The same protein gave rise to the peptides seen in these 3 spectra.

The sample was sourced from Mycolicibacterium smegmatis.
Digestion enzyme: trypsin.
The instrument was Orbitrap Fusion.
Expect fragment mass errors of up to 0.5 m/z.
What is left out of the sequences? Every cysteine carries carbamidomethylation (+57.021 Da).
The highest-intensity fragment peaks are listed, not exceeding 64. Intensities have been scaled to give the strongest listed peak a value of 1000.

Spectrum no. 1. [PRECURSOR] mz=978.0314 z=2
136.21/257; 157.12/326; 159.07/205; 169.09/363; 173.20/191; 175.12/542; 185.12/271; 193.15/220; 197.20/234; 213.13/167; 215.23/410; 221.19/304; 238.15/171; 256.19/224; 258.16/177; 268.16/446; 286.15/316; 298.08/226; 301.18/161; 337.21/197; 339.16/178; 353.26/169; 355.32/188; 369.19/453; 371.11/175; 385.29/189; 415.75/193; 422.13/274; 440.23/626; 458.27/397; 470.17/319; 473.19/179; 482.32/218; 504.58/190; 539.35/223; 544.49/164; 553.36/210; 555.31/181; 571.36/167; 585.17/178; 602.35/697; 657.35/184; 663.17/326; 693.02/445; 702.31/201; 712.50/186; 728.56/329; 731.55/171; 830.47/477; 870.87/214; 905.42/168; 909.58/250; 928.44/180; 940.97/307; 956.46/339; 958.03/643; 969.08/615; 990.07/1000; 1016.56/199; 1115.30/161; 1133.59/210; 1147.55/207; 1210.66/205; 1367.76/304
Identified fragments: 602.35 (y5); 969.08 (precursor-H2O^2); 175.12 (y1); 830.47 (y7); 268.16 (b3-H2O); 693.02 (y13^2); 215.23 (b2); 728.56 (y14^2); 157.12 (y1-H2O); 286.15 (b3); 197.20 (b2-H2O); 482.32 (b5-H2O); 553.36 (b6-H2O); 1016.56 (y9); 385.29 (y3-NH3); 928.44 (y8-NH3); 473.19 (y4); 258.16 (a3); 571.36 (b6); 544.49 (y10^2)
Best hit: ITALTAPLSAADIDEAARR - 99%

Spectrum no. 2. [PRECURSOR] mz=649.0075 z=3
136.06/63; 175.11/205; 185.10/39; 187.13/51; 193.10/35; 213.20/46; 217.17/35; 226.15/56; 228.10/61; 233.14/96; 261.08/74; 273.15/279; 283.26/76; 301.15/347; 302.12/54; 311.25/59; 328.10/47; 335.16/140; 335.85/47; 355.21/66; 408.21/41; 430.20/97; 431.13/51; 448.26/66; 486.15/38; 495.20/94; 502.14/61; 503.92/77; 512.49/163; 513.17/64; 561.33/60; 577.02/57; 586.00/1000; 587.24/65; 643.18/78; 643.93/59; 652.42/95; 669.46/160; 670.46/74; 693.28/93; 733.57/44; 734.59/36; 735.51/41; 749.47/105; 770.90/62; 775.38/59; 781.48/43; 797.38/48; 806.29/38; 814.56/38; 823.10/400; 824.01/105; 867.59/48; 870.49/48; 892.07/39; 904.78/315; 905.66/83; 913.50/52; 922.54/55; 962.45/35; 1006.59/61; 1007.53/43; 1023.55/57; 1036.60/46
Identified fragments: 586.00 (y10^2); 823.10 (y14^2); 301.15 (b2); 904.78 (y15^2); 273.15 (a2); 175.11 (y1); 512.49 (y9^2); 669.46 (y6); 335.16 (y6^2); 749.47 (y13^2); 430.20 (b3-H2O); 652.42 (y6-NH3); 693.28 (y12^2); 670.46 (y6 isotope); 448.26 (b3); 136.06 (Y immonium); 561.33 (b4); 775.38 (b6); 1023.55 (y9); 922.54 (b7); 781.48 (y7-NH3)
Best hit: HYFLVDFPQEPGALRR - 99%

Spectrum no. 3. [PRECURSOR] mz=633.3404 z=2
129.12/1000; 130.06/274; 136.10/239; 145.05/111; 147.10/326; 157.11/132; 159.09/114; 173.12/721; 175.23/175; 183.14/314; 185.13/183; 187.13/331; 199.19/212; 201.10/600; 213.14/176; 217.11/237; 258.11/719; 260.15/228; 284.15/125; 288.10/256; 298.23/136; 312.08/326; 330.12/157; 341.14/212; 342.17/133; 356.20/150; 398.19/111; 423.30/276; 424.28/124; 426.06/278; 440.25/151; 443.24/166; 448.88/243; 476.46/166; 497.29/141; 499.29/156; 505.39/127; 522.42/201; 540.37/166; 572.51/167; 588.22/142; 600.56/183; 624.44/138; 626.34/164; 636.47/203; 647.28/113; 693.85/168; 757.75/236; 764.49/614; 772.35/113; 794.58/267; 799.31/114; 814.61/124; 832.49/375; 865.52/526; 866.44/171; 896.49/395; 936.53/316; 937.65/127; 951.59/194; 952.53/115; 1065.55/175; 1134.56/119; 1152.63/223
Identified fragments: 129.12 (y1-H2O); 173.12 (a2); 764.49 (y7); 201.10 (b2); 865.52 (y8); 147.10 (y1); 312.08 (b3-H2O); 936.53 (y9); 183.14 (b2-H2O); 423.30 (y3); 136.10 (Y immonium); 260.15 (y2); 1152.63 (y11); 636.47 (y5); 522.42 (y4); 1065.55 (y10); 866.44 (y8 isotope); 330.12 (b3); 624.44 (precursor-H2O^2); 937.65 (y9 isotope); 1134.56 (y11-H2O)
Best hit: LSEATGANVYLK - 99%

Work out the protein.
L-threonine dehydratase (ilvA, I7FDH8).

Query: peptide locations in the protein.
ITALTAPLSAADIDEAARR (11-29), LSEATGANVYLK (45-56), HYFLVDFPQEPGALRR (347-362).

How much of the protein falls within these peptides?
Of the 430 residues in the protein, the peptides cover 47, or 11%.